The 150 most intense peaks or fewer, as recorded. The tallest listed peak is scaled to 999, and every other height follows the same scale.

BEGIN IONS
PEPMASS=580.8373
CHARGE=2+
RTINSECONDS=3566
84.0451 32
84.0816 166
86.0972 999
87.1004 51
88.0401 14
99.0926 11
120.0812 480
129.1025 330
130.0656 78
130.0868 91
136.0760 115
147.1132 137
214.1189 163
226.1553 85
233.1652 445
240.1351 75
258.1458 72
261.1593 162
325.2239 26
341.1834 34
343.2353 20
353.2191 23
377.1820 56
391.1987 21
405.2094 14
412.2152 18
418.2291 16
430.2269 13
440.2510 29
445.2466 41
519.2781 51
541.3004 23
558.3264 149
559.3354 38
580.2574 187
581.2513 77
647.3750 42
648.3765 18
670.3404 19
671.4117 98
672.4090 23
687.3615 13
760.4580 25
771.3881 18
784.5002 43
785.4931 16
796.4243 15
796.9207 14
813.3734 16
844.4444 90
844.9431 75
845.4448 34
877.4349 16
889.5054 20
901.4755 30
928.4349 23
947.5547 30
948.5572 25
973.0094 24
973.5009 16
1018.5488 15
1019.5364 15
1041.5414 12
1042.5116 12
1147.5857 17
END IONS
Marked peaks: {"147.1132": "y1", "261.1593": "y2", "558.3264": "y5", "671.4117": "y6", "784.5002": "y7", "947.5547": "y8", "214.1189": "b2", "377.1820": "b3", "129.1025": "y1-H2O", "130.0868": "y1-NH3", "541.3004": "y5-NH3", "391.1987": "internal-NYI", "84.0816": "immonium K-NH3", "86.0972": "immonium L/I", "136.0760": "immonium Y", "87.1004": "immonium L/I iso1", "672.4090": "y6 iso1", "948.5572": "y8 iso1"}
Best hit: VNYILPSLNK
Confidence: very strong, 99%
Elemental formula: C54H89N13O15 | Precursor error: -0.1 ppm | Taxon: Plasmodium falciparum | Residues the ladder does not order: V1-N2, P6-L8
Another precursor seems to contribute: IFIGSIPKDVTEEELKTEAAK, 4+, precursor 580.32. Ions: y4 418.2291, y5 519.2781, y6 647.3750, y7 760.4580, y8 889.5054, y9 1018.5488, y10 1147.5857

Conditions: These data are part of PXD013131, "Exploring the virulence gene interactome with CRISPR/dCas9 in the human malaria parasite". organism=Plasmodium falciparum 3D7. The peptides come from proteins digested with trypsin. For these measurements the instrument was Q Exactive HF-X and fragmentation was done by HCD.